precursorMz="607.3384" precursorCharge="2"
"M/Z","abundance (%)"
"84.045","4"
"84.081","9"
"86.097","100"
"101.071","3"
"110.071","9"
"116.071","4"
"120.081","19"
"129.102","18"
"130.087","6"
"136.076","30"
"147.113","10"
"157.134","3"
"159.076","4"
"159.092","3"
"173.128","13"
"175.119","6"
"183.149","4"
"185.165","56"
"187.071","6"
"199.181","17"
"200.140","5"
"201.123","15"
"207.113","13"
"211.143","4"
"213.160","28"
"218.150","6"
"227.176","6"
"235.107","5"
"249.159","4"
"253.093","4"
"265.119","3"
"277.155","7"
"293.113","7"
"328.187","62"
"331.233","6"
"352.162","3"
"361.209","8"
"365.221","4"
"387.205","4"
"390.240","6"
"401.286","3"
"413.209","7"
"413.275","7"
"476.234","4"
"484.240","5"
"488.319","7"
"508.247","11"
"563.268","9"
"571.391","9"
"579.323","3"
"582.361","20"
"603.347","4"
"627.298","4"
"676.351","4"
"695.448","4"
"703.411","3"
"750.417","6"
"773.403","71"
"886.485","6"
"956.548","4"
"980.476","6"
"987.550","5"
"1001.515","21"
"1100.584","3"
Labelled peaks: 86.097 [L/I immonium], 773.403 [y7], 328.187 [b3], 185.165 [a2], 213.160 [b2], 1001.515 [y9], 129.102 [y1-H2O], 201.123 [internal-LS], 173.128 [internal-LS-CO], 147.113 [y1], 84.081 [K-NH3 immonium], 563.268 [y5], 361.209 [y3], 130.087 [y1-NH3], 886.485 [y8], 187.071 [internal-DA], 484.240 [internal-PLSDA], 211.143 [internal-IP], 627.298 [internal-PLSDAE(me)], 476.234 [y4], 183.149 [internal-IP-CO], 387.205 [y7 2+], 159.076 [internal-DA-CO], 676.351 [y6], 1100.584 [y10]
Ranked matches: {"IVDIPLSDAE(me)K": "85%", "another sequence or form": "15%"}
PTMs: methylation on E10
Elemental formula: C54H92N12O19
Calculated mass: 1212.6602 Da
Explained intensity: 63%
Bonds covered: 9 of 10
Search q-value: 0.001
Source protein: Malate dehydrogenase (mdh, A0A223V1H0)
Precursor neutral mass: 1212.662 Da
Residues whose order the peaks leave open: A9-E10

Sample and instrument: Origin (species): Maribacter sp. MAR_2009_72. Experimental condition: strain: MAR_2009_72 (DSM 29384); material: cells; medium: HaHa_100V with 0.3 g/L casamino acids; treatment: galactose; dose: 2 g/L; time: harvest at OD600 0.25. Proteins were subjected to digestion with trypsin. Spectra were recorded on Q Exactive HF using HCD fragmentation.